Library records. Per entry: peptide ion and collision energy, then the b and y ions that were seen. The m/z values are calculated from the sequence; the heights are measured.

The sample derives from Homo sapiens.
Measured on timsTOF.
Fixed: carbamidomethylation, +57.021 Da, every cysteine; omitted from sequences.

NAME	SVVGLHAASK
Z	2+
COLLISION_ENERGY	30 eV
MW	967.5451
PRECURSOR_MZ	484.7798
343.198 / 0.395 [b4]
376.219 / 0.305 [y4]
513.278 / 0.202 [y5]
593.341 / 0.166 [b6]
626.362 / 0.323 [y6]
664.378 / 0.556 [b7]
683.383 / 0.838 [y7]
735.415 / 0.175 [b8]
782.452 / 1.000 [y8]
822.447 / 0.265 [b9]
//

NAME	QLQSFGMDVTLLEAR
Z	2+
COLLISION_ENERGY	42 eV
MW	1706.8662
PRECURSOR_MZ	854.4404
242.150 / 0.388 [b2]
246.156 / 0.388 [y2]
370.208 / 0.433 [b3]
375.199 / 1.000 [y3]
488.283 / 0.503 [y4]
601.367 / 0.223 [y5]
604.309 / 0.153 [b5]
702.414 / 0.427 [y6]
801.483 / 0.382 [y7]
916.510 / 0.388 [y8]
1047.550 / 0.427 [y9]
1104.572 / 0.140 [y10]
1251.640 / 0.229 [y11]
//

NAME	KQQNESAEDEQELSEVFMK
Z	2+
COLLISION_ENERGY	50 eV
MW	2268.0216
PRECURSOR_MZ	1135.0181
425.222 / 0.850 [y3]
524.290 / 0.650 [y4]
653.333 / 0.750 [y5]
715.337 / 1.000 [b6]
740.365 / 0.183 [y6]
786.374 / 0.217 [b7]
915.417 / 0.750 [b8]
982.491 / 0.650 [y8]
//

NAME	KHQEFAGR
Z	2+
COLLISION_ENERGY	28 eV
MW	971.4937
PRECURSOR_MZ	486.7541
266.161 / 0.611 [b2]
303.178 / 0.407 [y3]
394.220 / 0.303 [b3]
450.246 / 0.251 [y4]
523.262 / 0.185 [b4]
579.289 / 0.346 [y5]
707.347 / 1.000 [y6]
741.368 / 0.185 [b6]
844.406 / 0.308 [y7]
//

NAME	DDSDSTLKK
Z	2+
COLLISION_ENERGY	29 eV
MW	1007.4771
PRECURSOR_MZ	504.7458
275.208 / 0.804 [y2]
318.093 / 0.686 [b3]
489.340 / 0.588 [y4]
520.152 / 0.873 [b5]
576.372 / 1.000 [y5]
691.398 / 0.588 [y6]
778.430 / 0.480 [y7]
893.457 / 0.529 [y8]
//

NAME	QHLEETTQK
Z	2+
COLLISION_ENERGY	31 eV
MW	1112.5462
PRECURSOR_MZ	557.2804
266.125 / 0.175 [b2]
379.209 / 0.474 [b3]
477.267 / 0.474 [y4]
606.309 / 0.412 [y5]
637.294 / 1.000 [b5]
735.352 / 0.675 [y6]
738.342 / 0.377 [b6]
839.389 / 0.079 [b7]
848.436 / 0.447 [y7]
967.448 / 0.447 [b8]
985.495 / 0.193 [y8]
//